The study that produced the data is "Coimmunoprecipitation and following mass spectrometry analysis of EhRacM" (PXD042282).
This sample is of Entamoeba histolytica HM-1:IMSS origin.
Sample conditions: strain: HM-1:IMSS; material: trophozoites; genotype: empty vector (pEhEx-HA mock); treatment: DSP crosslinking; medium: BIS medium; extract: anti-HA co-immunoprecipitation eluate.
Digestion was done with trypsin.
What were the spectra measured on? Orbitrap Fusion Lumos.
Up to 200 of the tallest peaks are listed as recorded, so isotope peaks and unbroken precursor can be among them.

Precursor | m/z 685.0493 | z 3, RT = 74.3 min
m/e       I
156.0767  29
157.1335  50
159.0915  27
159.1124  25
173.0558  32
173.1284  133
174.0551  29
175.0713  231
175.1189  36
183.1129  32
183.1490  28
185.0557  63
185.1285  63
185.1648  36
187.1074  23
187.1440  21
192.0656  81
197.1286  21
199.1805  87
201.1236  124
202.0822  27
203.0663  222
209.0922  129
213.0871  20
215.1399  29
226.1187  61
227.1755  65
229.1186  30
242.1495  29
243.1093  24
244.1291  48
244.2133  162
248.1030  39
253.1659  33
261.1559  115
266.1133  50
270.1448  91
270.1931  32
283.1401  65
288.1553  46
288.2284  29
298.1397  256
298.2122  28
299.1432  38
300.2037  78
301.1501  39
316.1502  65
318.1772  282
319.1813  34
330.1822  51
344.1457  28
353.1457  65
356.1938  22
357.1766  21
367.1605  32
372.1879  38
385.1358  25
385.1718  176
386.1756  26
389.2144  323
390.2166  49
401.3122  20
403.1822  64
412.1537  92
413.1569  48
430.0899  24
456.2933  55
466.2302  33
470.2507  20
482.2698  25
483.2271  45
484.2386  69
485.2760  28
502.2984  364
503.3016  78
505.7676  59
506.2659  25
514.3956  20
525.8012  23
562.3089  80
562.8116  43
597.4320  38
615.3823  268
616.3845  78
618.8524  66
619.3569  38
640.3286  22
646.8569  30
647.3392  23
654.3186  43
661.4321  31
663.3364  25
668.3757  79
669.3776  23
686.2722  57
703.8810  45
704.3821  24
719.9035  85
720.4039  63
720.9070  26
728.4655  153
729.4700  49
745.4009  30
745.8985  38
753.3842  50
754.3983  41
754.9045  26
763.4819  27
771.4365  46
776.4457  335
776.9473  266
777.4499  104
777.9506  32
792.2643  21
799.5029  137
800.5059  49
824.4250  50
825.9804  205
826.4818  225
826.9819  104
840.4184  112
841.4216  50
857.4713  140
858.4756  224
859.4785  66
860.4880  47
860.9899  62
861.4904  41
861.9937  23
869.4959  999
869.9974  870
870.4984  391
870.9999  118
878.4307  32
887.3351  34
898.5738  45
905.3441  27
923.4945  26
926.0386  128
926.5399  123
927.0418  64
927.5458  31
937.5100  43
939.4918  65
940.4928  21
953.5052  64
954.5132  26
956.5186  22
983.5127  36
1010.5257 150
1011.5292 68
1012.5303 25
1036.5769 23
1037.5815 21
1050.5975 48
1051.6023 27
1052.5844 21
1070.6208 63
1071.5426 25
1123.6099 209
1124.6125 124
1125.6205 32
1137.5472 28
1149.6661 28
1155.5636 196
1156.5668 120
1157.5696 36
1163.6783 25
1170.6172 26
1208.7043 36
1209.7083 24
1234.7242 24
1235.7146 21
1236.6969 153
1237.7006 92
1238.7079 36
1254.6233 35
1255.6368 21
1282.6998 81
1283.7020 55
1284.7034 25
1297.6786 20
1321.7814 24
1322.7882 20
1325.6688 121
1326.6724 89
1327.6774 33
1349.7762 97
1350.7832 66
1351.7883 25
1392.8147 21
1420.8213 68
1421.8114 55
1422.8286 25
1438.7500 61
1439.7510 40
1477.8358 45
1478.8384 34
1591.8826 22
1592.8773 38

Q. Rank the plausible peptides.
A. DSISVIRPDGDVALILAGNK 99%

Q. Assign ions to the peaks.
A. 157.1335: internal-AL-CO, 159.1124: internal-SV-CO, 173.0558: internal-DG, 173.1284: internal-SI-CO, 175.0713: a2, 183.1129: internal-SI-H2O, 185.0557: b2-H2O, 185.1285: internal-AL, 187.1074: internal-SV, 199.1805: internal-LI-CO, 201.1236: internal-SI, 203.0663: b2, 213.0871: internal-PD, 227.1755: internal-LI, 242.1495: internal-LAG, 243.1093: internal-AGN, 244.1291: y2-NH3, 261.1559: y2, 270.1931: internal-IR, 288.1553: a3, 298.1397: b3-H2O, 298.2122: internal-ALI, 299.1432: b3-H2O 13C, 301.1501: y3-NH3, 316.1502: b3, 318.1772: y3, 319.1813: y3 13C, 356.1938: internal-LAGN, 372.1879: y4-NH3, 385.1358: internal-PDGD, 385.1718: b4-H2O, 386.1756: b4-H2O 13C, 389.2144: y4, 390.2166: y4 13C, 403.1822: b4, 456.2933: internal-SVIR, 482.2698: internal-IRPD, 484.2386: b5-H2O, 485.2760: y5-NH3, 502.2984: y5, 503.3016: y5 13C, 615.3823: y6, 616.3845: y6 13C, 663.3364: b13 2+, 719.9035: y14 2+, 720.4039: y14 2+ 13C, 720.9070: y14 2+ 13C2, 728.4655: y7, 729.4700: y7 13C, 771.4365: b7, 776.4457: y15 2+, 776.9473: y15 2+ 13C, 777.4499: y15 2+ 13C2, 777.9506: y15 2+ 13C3, 799.5029: y8, 800.5059: y8 13C, 825.9804: y16 2+, 826.4818: y16 2+ 13C, 826.9819: y16 2+ 13C2, 860.9899: y17-NH3 2+, 861.4904: y17-NH3 2+ 13C, 861.9937: y17-NH3 2+ 13C2, 869.4959: y17 2+, 869.9974: y17 2+ 13C, 870.4984: y17 2+ 13C2, 870.9999: y17 2+ 13C3, 898.5738: y9, 926.0386: y18 2+, 926.5399: y18 2+ 13C, 927.0418: y18 2+ 13C2, 927.5458: y18 2+ 13C3, 983.5127: b9, 1070.6208: y11, 1137.5472: b11-H2O, 1155.5636: b11, 1156.5668: b11 13C, 1157.5696: b11 13C2, 1254.6233: b12, 1255.6368: b12 13C, 1282.6998: y13, 1283.7020: y13 13C, 1284.7034: y13 13C2, 1297.6786: a13, 1325.6688: b13, 1326.6724: b13 13C, 1327.6774: b13 13C2, 1438.7500: b14, 1439.7510: b14 13C

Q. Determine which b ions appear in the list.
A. b2, b3, b4, b7, b9, b11, b12, b13 and b14.

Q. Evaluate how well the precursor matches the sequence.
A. theoretical_mz=685.0478; error=+2.2 ppm.

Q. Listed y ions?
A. y2, y3, y4, y5, y6, y7, y8, y9, y11, y13, y14, y15, y16, y17 and y18.